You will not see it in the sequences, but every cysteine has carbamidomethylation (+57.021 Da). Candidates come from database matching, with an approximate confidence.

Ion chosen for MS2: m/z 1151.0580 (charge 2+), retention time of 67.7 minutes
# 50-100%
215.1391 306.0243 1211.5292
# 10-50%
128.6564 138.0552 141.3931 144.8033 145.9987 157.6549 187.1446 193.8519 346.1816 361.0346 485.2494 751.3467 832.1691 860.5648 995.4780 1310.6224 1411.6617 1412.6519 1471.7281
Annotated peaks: 187.1446 a2 | 215.1391 b2 | 346.1816 b3 | 751.3467 y6 | 995.4780 y8 | 1310.6224 y11 | 1411.6617 y12
Assignment: TIMVDDSKTVTDMLMTICAR (highly likely)
Theoretical neutral mass: 2300.0884 Da
Explained intensity: 41%
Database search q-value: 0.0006
Protein match: Talin-1 (TLN1, Q9Y490)
Protein positions: 99-118
Protein's organism: Homo sapiens
Measured neutral mass: 2300.101 Da

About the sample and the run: Organism(s): Homo sapiens. Sample details: run type: fraction series; material: kidney cortex biopsy, pooled; fraction: gel slice 04. The digesting enzyme was trypsin. The mass spectrometer was Q Exactive HF.